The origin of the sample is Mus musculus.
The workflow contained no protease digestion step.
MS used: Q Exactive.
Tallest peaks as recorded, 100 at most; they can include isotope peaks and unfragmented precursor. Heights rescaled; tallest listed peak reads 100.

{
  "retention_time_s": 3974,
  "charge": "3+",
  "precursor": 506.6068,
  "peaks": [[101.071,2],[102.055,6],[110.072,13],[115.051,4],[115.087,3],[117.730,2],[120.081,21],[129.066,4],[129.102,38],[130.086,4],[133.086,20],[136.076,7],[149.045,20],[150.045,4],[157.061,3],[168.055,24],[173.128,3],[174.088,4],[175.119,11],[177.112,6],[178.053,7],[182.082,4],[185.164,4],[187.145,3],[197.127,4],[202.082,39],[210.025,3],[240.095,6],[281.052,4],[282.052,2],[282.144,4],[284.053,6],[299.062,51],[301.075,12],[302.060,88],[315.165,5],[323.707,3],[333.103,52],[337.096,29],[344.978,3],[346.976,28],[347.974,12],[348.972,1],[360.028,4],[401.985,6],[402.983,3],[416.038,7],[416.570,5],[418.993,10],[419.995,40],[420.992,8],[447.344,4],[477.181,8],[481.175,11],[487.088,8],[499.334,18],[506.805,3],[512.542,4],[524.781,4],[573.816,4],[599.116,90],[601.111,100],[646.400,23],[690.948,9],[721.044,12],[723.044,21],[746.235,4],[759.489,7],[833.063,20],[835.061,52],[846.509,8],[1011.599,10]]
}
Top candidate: SNLGADNSIFPKVR, 90%
Modified residues: none | Calculated mass: 1516.7998 Da | Explained intensity: 13% | Cleavages seen: 8 of 13 | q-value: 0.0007 | Protein: Mucin-13 (Muc13, P19467) | Position in protein: 538-551 | Residues whose order the peaks leave open: S1-N2, A5-N7, P11-V13
Peaks accounted for: imm(F) = 120.081, a2 = 174.088, y1 = 175.119, b2 = 202.082, b3 = 315.165, y5++ = 323.707, y4 = 499.334, y10++ = 573.816, y5 = 646.400, y6 = 759.489, y7 = 846.509